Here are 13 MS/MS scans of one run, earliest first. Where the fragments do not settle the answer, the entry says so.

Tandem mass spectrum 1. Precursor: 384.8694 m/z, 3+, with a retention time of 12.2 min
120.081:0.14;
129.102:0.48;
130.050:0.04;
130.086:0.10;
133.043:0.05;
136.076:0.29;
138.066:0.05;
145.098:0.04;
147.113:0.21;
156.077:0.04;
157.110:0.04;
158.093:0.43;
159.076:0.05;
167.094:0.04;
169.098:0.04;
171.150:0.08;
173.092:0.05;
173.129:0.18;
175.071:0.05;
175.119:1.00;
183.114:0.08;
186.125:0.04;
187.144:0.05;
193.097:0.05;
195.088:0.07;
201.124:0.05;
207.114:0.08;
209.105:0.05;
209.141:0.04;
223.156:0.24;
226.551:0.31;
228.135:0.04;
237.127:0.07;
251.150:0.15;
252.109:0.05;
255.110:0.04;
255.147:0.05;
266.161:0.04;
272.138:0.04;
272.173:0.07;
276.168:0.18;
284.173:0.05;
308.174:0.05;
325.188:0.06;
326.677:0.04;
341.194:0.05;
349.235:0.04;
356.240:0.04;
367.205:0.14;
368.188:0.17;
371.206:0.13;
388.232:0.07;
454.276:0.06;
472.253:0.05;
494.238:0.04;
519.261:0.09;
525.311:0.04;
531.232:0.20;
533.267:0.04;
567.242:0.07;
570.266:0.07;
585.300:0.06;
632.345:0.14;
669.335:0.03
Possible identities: no peptide assigned
Observed mass: 1151.586 Da

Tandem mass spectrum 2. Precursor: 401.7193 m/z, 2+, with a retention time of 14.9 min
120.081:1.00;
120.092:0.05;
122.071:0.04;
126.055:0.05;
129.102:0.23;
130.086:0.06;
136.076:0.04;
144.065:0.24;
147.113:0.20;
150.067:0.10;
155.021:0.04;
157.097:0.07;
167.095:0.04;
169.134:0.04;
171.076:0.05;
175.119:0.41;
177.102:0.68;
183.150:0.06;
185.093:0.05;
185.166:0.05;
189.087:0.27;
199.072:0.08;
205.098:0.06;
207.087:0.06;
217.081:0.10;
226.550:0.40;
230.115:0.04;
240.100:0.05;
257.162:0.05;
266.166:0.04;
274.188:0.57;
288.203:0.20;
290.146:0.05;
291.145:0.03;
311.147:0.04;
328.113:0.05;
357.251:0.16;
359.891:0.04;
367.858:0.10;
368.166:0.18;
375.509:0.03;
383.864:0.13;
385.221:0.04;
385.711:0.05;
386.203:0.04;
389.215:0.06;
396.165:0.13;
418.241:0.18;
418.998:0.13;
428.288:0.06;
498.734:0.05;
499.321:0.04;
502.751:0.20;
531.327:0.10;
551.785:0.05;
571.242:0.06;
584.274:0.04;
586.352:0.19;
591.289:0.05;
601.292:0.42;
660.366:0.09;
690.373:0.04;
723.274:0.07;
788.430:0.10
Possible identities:
- DTSAAPIK	90%
Molecular formula: C34H59N9O13
Protein match: Uncharacterized protein (FOMPIDRAFT_1021392, S8ERL5)
Observed mass: 801.424 Da
Order not shown by the fragments: D1-T2, P6-I7
Identified fragments: 189.087 -> a2, 129.102 -> y1-H2O, 147.113 -> y1, 586.352 -> y6, 357.251 -> y3, 217.081 -> b2, 199.072 -> b2-H2O, 428.288 -> y4, 130.086 -> y1-NH3, 499.321 -> y5
Likely also present: VPSEQEIKDR (3+, m/z 400.88): 175.119 -> y1, 290.146 -> y2, 418.241 -> y3, 531.327 -> y4, 660.366 -> y5, 788.430 -> y6

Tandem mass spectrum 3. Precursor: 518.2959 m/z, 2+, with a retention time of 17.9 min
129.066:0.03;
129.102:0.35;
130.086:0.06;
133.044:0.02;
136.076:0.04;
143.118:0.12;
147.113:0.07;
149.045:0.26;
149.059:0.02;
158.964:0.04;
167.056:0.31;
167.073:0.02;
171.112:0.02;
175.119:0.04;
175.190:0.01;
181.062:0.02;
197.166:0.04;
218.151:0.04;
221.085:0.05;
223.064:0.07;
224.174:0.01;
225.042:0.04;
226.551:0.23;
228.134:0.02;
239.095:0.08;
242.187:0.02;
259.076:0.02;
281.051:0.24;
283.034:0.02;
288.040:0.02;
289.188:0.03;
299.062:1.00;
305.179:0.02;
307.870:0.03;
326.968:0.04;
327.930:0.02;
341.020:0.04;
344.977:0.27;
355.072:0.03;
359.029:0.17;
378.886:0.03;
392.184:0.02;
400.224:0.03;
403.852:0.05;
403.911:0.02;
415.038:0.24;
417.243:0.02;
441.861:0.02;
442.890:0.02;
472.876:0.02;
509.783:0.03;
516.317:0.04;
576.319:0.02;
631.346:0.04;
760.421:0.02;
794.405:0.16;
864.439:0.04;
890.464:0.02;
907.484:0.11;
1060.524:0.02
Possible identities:
- KLYDVQAAK	90%
Molecular formula: C47H78N12O14
Observed mass: 1034.577 Da
Order not shown by the fragments: none
Identified fragments: 129.102 -> y1-H2O, 794.405 -> y7, 907.484 -> y8, 147.113 -> y1, 130.086 -> y1-NH3, 136.076 -> imm(Y), 218.151 -> y2, 631.346 -> y6, 516.317 -> y5, 509.783 -> parent-NH3++, 289.188 -> y3, 400.224 -> y4-NH3, 417.243 -> y4, 242.187 -> b2, 890.464 -> y8-NH3, 224.174 -> b2-H2O

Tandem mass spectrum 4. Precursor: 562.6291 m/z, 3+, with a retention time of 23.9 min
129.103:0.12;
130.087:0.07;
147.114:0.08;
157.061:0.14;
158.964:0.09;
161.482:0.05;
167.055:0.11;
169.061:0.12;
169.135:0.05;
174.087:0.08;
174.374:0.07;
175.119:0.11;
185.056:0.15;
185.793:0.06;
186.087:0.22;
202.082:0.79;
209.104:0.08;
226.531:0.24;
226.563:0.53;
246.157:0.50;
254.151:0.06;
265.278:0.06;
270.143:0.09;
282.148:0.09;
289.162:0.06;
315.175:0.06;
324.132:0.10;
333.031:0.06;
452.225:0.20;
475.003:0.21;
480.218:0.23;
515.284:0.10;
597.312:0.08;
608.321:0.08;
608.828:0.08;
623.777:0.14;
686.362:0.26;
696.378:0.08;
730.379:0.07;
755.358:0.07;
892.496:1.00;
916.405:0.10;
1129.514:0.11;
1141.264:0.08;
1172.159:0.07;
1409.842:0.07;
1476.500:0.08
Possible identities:
- SNIGVDAHPVVVHDAR	99%
Molecular formula: C72H116N24O23
Protein match: Methyltransferase (FOMPIDRAFT_152766, S8DIJ4)
Observed mass: 1684.865 Da
Order not shown by the fragments: S1-N2, G4-V5, D6-A7, P9-V10, V12-D14
Identified fragments: 892.496 -> y8, 202.082 -> b2, 246.157 -> y2, 686.362 -> y13++, 185.056 -> b2-NH3, 175.119 -> y1, 515.284 -> y9++, 324.132 -> internal DAH, 209.104 -> internal AH, 174.087 -> a2, 597.312 -> y5, 696.378 -> y6, 608.828 -> y11++ iso1, 608.321 -> y11++

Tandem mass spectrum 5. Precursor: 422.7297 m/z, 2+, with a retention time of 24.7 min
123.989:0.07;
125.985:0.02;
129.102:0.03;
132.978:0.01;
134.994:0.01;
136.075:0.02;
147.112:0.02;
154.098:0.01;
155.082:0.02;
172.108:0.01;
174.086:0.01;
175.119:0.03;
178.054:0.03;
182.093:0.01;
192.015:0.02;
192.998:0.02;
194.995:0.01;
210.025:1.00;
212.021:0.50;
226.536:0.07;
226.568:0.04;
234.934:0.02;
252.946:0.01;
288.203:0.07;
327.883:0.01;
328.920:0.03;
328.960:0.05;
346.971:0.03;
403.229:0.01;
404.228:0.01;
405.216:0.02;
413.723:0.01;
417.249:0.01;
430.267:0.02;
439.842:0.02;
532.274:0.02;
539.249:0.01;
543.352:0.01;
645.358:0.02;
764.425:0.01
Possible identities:
- QALEDIR	90%
Molecular formula: C35H61N11O13
Protein match: Structural maintenance of chromosomes protein (FOMPIDRAFT_1037945, S8DX93)
Observed mass: 843.445 Da
Order not shown by the fragments: Q1-A2
Identified fragments: 288.203 -> y2, 175.119 -> y1, 645.358 -> y5, 532.274 -> y4, 182.093 -> b2-H2O, 539.249 -> b5-H2O, 413.723 -> parent-H2O++, 403.229 -> y3, 172.108 -> a2

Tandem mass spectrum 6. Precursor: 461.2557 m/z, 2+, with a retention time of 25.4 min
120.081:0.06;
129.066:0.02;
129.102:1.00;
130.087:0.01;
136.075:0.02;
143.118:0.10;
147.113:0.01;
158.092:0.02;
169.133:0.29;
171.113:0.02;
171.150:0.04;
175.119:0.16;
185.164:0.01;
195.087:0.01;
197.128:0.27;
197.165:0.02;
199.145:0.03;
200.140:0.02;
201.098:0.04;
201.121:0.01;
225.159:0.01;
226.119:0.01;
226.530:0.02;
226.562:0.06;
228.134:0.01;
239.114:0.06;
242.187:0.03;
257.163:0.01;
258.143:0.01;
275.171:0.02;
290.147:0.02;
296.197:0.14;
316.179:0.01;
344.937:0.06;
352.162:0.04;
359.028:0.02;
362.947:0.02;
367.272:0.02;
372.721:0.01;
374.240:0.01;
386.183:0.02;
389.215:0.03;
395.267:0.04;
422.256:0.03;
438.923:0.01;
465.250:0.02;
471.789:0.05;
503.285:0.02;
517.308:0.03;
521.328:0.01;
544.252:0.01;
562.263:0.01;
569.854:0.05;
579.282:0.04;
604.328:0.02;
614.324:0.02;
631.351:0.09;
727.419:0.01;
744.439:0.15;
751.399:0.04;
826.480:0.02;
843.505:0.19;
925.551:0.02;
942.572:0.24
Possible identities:
- AVFTEVQK	90%
Molecular formula: C42H68N10O13
Protein match: Peptidase M24 domain-containing protein (FOMPIDRAFT_1023315, S8FTC9)
Observed mass: 920.497 Da
Order not shown by the fragments: A1-V2
Identified fragments: 129.102 -> y1-H2O, 143.118 -> a2, 120.081 -> imm(F), 751.399 -> y6, 604.328 -> y5, 171.113 -> b2, 275.171 -> y2, 503.285 -> y4, 147.113 -> y1, 258.143 -> y2-NH3, 374.240 -> y3, 257.163 -> y2-H2O, 130.087 -> y1-NH3

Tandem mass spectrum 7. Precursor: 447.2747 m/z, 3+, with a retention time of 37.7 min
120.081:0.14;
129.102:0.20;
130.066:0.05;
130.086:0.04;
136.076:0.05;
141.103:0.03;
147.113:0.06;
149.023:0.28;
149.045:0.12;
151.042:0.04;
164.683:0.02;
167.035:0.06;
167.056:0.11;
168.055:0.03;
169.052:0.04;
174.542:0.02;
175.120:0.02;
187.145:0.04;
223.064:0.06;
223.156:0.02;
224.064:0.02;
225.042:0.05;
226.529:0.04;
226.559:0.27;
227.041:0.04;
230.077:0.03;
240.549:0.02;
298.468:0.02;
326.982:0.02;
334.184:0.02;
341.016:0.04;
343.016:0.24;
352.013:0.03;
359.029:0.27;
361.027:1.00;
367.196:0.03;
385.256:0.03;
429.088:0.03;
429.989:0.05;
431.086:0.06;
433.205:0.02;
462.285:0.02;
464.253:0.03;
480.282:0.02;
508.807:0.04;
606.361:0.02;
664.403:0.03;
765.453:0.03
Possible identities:
- KPVHLTAILGYK	90%
Molecular formula: C64H106N16O15
Protein match: 60S ribosomal protein L3 (FOMPIDRAFT_1022664, S8FN91)
Observed mass: 1338.802 Da
Order not shown by the fragments: P2-H4, A7-I8, G10-Y11
Identified fragments: 129.102 -> y1-H2O, 147.113 -> y1, 136.076 -> imm(Y), 130.086 -> y1-NH3, 765.453 -> y7, 664.403 -> y6, 367.196 -> y3, 480.282 -> y4, 462.285 -> b4, 606.361 -> y11++

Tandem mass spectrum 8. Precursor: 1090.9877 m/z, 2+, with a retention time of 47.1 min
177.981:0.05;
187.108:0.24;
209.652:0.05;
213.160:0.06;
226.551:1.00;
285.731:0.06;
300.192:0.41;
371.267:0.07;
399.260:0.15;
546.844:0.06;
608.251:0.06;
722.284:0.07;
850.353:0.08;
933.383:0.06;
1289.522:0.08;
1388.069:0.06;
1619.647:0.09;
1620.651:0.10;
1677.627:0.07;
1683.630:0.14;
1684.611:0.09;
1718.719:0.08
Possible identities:
- SVLVVGSDAGNNAM(+15.99)GANGC(+57.02)TDR	90%
Molecular formula: C84H141N29O35S2
Protein match: beta-glucosidase (FOMPIDRAFT_1131187, S8DS52)
Observed mass: 2179.961 Da
Order not shown by the fragments: S1-V2, G6-M14, G15-A16, G18-R22
Identified fragments: 300.192 -> b3, 187.108 -> b2, 399.260 -> b4, 1683.630 -> y17, 1620.651 -> y17-CH4SO iso1, 1619.647 -> y17-CH4SO, 1718.719 -> y18-CH4SO, 1289.522 -> y13-CH4SO, 850.353 -> y8, 722.284 -> y6, 371.267 -> a4, 608.251 -> y5, 933.383 -> y9-CH4SO

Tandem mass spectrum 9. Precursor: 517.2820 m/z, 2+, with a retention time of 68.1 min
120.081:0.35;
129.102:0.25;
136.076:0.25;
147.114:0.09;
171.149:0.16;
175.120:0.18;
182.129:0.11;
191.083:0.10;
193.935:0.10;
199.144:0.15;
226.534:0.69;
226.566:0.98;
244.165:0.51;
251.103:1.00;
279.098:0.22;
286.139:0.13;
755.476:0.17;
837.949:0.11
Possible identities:
- DYAVDLIPK	90%
Molecular formula: C48H76N10O15
Observed mass: 1032.549 Da
Order not shown by the fragments: D1-Y2, A3-I7
Identified fragments: 251.103 -> a2, 244.165 -> y2, 129.102 -> y1-H2O, 136.076 -> imm(Y), 279.098 -> b2, 755.476 -> y7, 286.139 -> internal AVD, 147.114 -> y1

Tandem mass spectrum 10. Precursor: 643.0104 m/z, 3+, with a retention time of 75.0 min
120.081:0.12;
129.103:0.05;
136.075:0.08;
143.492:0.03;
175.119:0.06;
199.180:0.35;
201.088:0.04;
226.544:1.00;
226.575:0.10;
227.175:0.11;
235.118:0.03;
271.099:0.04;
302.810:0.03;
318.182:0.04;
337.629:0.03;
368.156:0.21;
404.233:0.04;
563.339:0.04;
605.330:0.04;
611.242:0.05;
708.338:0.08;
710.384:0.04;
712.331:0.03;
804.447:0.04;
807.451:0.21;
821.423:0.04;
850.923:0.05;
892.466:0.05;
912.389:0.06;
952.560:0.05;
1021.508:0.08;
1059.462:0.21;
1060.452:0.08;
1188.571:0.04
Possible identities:
- AQVHSNAIAEVPFAFGLR	90%
Molecular formula: C88H135N25O24
Protein match: Dolichol-phosphate mannosyltransferase subunit 1 (FOMPIDRAFT_67083, S8EI81)
Observed mass: 1926.009 Da
Order not shown by the fragments: A1-A7, P12-F13, A14-L17
Identified fragments: 807.451 -> y7, 120.081 -> imm(F), 708.338 -> b7, 1021.508 -> b10, 175.119 -> y1, 892.466 -> b9, 821.423 -> b8, 404.233 -> y7++, 563.339 -> y5, 318.182 -> internal FGL

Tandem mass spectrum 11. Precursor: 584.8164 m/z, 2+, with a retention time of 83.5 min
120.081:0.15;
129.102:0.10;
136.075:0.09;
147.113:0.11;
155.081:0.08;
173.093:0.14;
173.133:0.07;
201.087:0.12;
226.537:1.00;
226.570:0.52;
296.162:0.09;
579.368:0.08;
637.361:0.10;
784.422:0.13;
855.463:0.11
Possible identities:
- EALAFLETFK	99%
Molecular formula: C56H85N11O16
Observed mass: 1167.618 Da
Order not shown by the fragments: E1-A2, L6-F9
Identified fragments: 120.081 -> imm(F), 173.093 -> a2, 784.422 -> y6, 201.087 -> b2, 147.113 -> y1, 855.463 -> y7, 637.361 -> y5, 129.102 -> y1-H2O, 296.162 -> b3-H2O

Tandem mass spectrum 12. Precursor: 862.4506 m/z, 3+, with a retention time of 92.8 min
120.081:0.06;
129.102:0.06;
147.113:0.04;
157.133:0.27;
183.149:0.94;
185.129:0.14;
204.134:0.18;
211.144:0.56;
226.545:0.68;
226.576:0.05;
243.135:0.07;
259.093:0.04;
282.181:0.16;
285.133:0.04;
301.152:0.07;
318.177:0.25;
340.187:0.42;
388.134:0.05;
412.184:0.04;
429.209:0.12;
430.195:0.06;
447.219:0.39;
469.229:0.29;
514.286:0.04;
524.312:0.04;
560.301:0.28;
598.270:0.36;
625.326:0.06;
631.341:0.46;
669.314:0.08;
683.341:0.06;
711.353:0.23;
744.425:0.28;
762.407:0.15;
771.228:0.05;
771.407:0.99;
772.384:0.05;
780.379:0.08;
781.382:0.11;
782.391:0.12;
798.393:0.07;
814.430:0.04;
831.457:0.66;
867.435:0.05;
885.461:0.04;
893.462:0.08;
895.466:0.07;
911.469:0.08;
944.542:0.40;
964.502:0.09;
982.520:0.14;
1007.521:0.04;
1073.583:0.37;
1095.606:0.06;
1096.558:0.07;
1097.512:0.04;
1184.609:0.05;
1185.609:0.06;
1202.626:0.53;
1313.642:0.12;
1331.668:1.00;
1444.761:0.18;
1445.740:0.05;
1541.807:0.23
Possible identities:
- FHVVEGLENAPSALNLLFTGGNTGK	90%
Molecular formula: C116H181N31O36
Observed mass: 2584.330 Da
Order not shown by the fragments: F1-H2, V3-E8, N9-L17, F18-T23
Identified fragments: 204.134 -> y2, 781.382 -> y8, 911.469 -> b8, 893.462 -> b8-H2O, 129.102 -> y1-H2O, 120.081 -> imm(F), 147.113 -> y1, 285.133 -> b2

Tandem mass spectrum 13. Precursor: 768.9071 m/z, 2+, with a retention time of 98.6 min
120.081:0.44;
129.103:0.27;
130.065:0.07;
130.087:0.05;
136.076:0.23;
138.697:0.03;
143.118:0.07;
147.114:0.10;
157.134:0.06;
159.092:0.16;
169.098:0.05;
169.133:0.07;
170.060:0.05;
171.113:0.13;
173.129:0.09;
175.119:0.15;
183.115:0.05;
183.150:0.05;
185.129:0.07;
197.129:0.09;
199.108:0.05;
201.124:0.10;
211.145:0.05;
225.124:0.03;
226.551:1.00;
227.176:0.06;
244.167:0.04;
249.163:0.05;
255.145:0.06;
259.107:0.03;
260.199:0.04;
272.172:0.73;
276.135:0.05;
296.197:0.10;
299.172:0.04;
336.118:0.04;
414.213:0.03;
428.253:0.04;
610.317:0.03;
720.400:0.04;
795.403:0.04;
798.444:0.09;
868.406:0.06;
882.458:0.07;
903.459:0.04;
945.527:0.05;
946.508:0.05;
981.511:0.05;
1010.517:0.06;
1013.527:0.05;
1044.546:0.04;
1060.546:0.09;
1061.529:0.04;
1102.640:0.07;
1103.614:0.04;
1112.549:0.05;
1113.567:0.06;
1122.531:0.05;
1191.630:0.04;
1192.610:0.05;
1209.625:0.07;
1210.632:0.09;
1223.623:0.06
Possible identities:
- LSLYDFGQLLDPR	99%
Molecular formula: C71H109N17O21
Observed mass: 1535.800 Da
Order not shown by the fragments: L1-S2, G7-D11
Identified fragments: 272.172 -> y2, 120.081 -> imm(F), 136.076 -> imm(Y), 175.119 -> y1, 201.124 -> b2, 296.197 -> b3-H2O, 173.129 -> a2, 1060.546 -> y9, 798.444 -> y7, 1223.623 -> y10, 255.145 -> y2-NH3, 183.115 -> b2-H2O, 945.527 -> y8, 299.172 -> internal GQL

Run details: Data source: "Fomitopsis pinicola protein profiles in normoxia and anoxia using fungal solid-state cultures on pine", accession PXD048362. In terms of species, the sample is from Fomitopsis pinicola. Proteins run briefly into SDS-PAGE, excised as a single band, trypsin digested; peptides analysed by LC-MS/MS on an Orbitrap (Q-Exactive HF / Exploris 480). Proteolytic enzyme: trypsin. The mass spectrometer used for acquisition was Orbitrap Exploris 480.